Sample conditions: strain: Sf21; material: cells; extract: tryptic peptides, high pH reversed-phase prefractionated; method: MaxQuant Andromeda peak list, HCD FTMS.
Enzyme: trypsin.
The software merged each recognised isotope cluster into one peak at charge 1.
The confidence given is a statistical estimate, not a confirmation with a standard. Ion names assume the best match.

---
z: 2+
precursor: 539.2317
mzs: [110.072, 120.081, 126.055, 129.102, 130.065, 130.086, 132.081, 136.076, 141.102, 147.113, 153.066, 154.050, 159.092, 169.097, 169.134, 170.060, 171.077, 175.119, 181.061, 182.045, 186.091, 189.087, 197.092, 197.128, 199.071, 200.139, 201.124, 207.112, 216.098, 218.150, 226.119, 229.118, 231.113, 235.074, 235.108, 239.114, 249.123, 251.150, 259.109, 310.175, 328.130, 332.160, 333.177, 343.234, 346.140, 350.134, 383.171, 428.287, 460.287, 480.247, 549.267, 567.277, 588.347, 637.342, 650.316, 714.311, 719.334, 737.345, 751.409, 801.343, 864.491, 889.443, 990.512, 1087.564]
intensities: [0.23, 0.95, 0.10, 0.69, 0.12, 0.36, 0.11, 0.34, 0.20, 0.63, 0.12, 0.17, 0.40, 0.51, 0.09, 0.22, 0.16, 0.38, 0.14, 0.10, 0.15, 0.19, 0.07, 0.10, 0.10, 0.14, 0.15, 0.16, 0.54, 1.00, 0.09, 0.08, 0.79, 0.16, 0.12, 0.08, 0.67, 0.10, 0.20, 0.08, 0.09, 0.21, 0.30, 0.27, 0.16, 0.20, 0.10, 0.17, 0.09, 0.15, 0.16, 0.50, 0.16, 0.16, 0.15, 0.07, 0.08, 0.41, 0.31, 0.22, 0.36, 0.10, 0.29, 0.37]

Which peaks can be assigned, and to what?
- 147.113: y1 +K
- 218.150: y2 +A
- 333.177: y3 +D
- 480.247: y4 +F
- 567.277: y5 +S
- 714.311: y6 +M(+15.99)
- 801.343: y7 +S
- 129.102: y1-H2O
- 130.086: y1-NH3
- 200.139: y2-H2O
- 201.124: y2-NH3
- 549.267: y5-H2O
- 650.316: y6-CH4SO
- 737.345: y7-CH4SO
- 259.109: b2-H2O
- 346.140: b3-H2O
- 249.123: a2
- 350.134: int. SFD
- 120.081: Imm-F

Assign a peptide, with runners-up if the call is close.
EFSM(+15.99)SFDAK, 99%

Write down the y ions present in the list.
y1, y2, y3, y4, y5, y6 and y7.

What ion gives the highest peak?
The peak at m/z 218.150 comes from y2, that is, the last 2 residues (AK), charge 1+.

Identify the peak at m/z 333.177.
m/z 333.177 = y3; the last 3 residues (DAK), charge 1+.